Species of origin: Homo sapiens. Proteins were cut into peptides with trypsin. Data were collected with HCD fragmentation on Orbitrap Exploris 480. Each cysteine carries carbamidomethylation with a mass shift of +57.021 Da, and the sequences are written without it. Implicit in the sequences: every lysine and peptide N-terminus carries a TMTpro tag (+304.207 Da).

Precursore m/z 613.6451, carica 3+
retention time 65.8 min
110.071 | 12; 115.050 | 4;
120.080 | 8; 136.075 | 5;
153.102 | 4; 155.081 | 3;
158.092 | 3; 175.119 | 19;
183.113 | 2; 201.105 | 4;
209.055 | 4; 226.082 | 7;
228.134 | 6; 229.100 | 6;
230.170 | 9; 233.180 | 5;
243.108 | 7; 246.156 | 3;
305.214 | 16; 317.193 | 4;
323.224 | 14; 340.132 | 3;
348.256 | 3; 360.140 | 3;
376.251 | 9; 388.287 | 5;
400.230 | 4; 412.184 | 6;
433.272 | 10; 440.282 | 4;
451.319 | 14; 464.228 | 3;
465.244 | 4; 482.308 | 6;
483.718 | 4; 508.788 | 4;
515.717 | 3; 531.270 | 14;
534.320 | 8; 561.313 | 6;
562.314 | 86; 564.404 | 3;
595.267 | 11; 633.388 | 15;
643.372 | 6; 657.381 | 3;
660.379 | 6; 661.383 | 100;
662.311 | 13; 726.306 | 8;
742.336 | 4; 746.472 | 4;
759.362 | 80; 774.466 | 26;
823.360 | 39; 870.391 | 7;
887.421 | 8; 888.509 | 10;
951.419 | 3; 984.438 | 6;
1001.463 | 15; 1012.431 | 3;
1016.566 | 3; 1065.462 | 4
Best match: AGEVINQPMMM[Oxidation]AAR [0.95]
Modified residues: oxidation on M11 | Protein match: Vinculin (VCL, P18206) | Protein positions: 890-903 | Neutral mass: 1837.913 Da
Annotated peaks: y1-NH3 = 158.09 | y1 = 175.12 | int(PM-CO) = 201.11 | int(IN) = 228.13 | int(PM) = 229.10 | int(NQ) = 243.11 | y2 = 246.16 | tag ion = 305.21 | y3 = 317.19 | a1 = 348.26 | int(PMM) = 360.14 | b1 = 376.25 | y4-CH4SO = 400.23 | y7 2+ = 412.18 | b2 = 433.27 | y4 = 464.23 | y5-CH4SO = 531.27 | a3 = 534.32 | b3 = 562.31 | y5 = 595.27 | a4 = 633.39 | b4-H2O = 643.37 | b4 = 661.38 | y6-CH4SO = 662.31 | y6 = 726.31 | a5 = 746.47 | y7-CH4SO = 759.36 | b5 = 774.47 | y7 = 823.36 | y8-CH4SO = 887.42 | b6 = 888.51 | y8 = 951.42 | y9-CH4SO = 1001.46 | b7 = 1016.57 | y9 = 1065.46